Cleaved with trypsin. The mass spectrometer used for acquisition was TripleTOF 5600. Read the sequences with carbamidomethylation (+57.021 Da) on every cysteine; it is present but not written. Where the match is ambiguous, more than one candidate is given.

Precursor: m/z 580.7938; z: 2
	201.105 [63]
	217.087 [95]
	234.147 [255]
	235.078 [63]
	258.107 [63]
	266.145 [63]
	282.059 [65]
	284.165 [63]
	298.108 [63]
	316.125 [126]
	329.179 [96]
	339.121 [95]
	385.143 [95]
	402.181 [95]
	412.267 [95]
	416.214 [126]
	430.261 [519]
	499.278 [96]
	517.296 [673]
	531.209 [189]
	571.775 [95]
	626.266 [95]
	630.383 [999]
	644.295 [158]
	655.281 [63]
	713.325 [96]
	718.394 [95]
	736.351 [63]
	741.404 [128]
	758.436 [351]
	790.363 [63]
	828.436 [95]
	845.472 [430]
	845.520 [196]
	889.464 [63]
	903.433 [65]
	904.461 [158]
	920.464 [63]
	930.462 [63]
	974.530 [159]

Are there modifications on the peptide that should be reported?
No, there is none to report.

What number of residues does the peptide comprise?
Residues: 11.

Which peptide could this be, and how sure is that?
ADESQLSPVSK 99%

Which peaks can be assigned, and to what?
234.15,y2
298.11,b3-H2O
416.21,internal-SQLS
430.26,y4
499.28,y5-H2O
517.30,y5
531.21,b5
626.27,b6-H2O
630.38,y6
644.30,b6
741.40,y7-NH3
758.44,y7
828.44,y8-NH3
845.47,y8
974.53,y9

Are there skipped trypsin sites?
Missed cleavages: none.

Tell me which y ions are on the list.
y2, y4, y5, y6, y7, y8 and y9.

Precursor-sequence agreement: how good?
With a calculated m/z of 580.7933, the error comes to +0.8 ppm.

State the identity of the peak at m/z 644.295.
m/z 644.295, ion b6, the first 6 residues (ADESQL), charge 1+.